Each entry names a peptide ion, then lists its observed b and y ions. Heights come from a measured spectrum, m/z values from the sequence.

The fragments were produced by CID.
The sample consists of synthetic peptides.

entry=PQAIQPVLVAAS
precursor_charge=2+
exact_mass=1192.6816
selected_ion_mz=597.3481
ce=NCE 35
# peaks
    248.124 ... 20 <y3>
    347.193 ... 35 <y4>
    410.240 ... 15 <b4>
    460.277 ... 30 <y5>
    538.298 ... 85 <b5>
    559.345 ... 10 <y6>
    656.398 ... 75 <y7>
    734.420 ... 40 <b7>
    784.456 ... 15 <y8>
    847.504 ... 80 <b8>
    946.572 ... 100 <b9>
    1017.609 ... 30 <b10>

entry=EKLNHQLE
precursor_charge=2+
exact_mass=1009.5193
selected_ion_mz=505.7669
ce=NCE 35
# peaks
    148.060 ... 10 <y1>
    243.140 ... 2 <b4 2+>
    258.145 ... 9 <b2>
    261.145 ... 36 <y2>
    311.669 ... 1 <b5 2+>
    320.656 ... 1 <y5 2+>
    371.229 ... 34 <b3>
    375.698 ... 9 <b6 2+>
    377.198 ... 1 <y6 2+>
    389.203 ... 15 <y3>
    432.240 ... 100 <b7 2+>
    441.246 ... 45 <y7 2+>
    485.272 ... 14 <b4>
    526.262 ... 32 <y4>
    622.331 ... 39 <b5>
    640.305 ... 36 <y5>
    750.389 ... 39 <b6>
    753.389 ... 74 <y6>
    863.473 ... 21 <b7>
    881.484 ... 1 <y7>

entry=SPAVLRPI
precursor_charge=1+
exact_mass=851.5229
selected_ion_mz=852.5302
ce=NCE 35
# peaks
    256.129 ... 6 <b3>
    355.198 ... 17 <b4>
    385.256 ... 2 <y3>
    468.282 ... 16 <b5>
    498.340 ... 2 <y4>
    597.408 ... 5 <y5>
    624.383 ... 100 <b6>
    668.445 ... 14 <y6>
    721.436 ... 16 <b7>
    765.498 ... 4 <y7>